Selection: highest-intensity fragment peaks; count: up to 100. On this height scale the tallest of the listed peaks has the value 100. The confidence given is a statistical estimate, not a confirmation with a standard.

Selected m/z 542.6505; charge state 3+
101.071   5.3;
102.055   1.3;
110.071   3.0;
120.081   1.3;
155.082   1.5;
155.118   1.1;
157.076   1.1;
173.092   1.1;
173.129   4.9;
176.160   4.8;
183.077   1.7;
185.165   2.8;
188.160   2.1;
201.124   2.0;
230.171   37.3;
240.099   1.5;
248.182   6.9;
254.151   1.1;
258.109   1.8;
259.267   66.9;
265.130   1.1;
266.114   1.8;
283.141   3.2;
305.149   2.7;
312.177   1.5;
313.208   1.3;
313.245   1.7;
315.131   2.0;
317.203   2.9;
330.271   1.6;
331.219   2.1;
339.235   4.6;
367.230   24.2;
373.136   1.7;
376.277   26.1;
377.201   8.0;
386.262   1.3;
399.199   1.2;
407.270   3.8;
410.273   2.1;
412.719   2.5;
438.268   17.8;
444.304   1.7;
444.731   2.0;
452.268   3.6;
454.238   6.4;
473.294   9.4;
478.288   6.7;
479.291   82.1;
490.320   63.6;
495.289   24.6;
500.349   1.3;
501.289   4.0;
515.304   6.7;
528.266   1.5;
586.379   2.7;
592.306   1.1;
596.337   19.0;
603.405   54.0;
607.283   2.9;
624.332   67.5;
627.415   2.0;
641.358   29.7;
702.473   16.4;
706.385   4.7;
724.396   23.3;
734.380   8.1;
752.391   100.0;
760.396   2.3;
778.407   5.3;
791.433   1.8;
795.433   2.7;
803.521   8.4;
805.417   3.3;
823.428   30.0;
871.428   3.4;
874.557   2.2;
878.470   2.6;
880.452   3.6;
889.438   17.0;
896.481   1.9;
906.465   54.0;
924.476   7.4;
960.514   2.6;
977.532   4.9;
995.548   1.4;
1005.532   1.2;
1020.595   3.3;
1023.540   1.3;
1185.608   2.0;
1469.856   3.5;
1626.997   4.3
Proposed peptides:
  (tmt)-HAGEQATVINK(tmt) | 99%
Mods: a TMT 6/10/11-plex tag on the N-terminus and a TMT 6/10/11-plex tag on K11
Molecular formula: C65[13C]8H122N18[15N]2O21
Mass error: -0.4 ppm
Protein's organism: Bacillus subtilis
Observed mass: 1624.930 Da
Stretches of unproven order: none
Assignments:
ion	m/z
y1	376.28
y2	490.32
y3	603.41
y4	702.47
y5	803.52
y6	874.56
b1	367.23
b2	438.27
b3	495.29
b4	624.33
b5	752.39
b6	823.43
b7	924.48
b8	1023.54
y2-NH3	473.29
y3-NH3	586.38
b5-H2O	734.38
b6-H2O	805.42
b7-H2O	906.47
b8-H2O	1005.53
a1	339.24
a2	410.27
a4	596.34
a5	724.40
a6	795.43
a7	896.48
a8	995.55
int(AT-H2O)	155.08
int(AT)	173.09
int(TV-CO)	173.13
int(TV)	201.12
int(EQ-H2O)	240.10
int(EQ)	258.11
int(GEQ)	315.13
imm. Q	101.07
imm. E	102.06
imm. H	110.07
intact tag	230.17

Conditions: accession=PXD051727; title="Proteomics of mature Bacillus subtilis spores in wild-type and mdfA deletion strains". The material is from Bacillus subtilis PY79. Experimental condition: strain: PY79; material: mature spores; extract: high pH reversed-phase peptide fraction; fraction: 3. Peptides were generated by digestion with trypsin. Instrument used: Orbitrap Fusion.